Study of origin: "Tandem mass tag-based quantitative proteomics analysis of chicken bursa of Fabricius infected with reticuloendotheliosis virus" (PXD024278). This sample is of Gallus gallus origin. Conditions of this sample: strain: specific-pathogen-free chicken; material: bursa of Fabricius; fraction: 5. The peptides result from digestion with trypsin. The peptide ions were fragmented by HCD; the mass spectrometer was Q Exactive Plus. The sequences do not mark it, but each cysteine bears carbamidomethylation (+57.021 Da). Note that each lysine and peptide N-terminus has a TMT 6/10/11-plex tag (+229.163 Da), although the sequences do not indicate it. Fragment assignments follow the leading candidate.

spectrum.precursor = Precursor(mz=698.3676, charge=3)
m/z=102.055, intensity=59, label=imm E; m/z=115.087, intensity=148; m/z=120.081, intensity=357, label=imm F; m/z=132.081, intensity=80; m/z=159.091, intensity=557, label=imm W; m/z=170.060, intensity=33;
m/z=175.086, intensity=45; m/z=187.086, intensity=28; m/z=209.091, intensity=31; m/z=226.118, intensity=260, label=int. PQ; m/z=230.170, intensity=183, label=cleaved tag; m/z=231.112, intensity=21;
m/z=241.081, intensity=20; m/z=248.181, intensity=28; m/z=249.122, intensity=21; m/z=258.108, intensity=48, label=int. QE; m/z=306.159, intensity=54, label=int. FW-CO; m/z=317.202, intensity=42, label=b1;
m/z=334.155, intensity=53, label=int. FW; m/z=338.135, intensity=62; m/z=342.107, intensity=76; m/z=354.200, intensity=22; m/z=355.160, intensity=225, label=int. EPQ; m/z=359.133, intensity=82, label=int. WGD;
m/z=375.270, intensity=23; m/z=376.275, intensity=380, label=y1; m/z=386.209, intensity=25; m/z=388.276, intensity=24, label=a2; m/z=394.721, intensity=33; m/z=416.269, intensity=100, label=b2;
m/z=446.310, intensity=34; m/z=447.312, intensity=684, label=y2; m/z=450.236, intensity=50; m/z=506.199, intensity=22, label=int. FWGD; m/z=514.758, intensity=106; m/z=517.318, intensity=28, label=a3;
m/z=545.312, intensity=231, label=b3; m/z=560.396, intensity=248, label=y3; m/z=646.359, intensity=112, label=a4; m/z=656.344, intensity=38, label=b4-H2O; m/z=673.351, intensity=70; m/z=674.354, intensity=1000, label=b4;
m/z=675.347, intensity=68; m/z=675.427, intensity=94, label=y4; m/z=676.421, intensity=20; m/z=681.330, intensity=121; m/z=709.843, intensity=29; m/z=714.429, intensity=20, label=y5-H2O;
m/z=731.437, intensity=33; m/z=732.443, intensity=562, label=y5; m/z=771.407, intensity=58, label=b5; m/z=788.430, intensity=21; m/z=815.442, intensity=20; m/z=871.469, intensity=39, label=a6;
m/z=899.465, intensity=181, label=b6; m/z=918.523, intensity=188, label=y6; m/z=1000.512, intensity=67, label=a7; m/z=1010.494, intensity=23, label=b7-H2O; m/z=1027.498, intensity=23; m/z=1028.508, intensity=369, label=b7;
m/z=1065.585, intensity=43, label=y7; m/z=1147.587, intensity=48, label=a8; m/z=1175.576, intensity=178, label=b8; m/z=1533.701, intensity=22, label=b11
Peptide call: SVEEPQEFWGDIAK (confident, 99%)
Elemental formula: C90[13C]8H147N19[15N]2O29
Calculated monoisotopic mass: 2092.0883 Da
Precursor error: -3.5 ppm
Matched intensity: 84%
Bonds covered: 13 of 13
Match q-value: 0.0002
Protein: Propionate--CoA ligase (ACSS2, A0A8V0ZV64)
Protein positions: 36-49
Precursor neutral mass: 2092.081 Da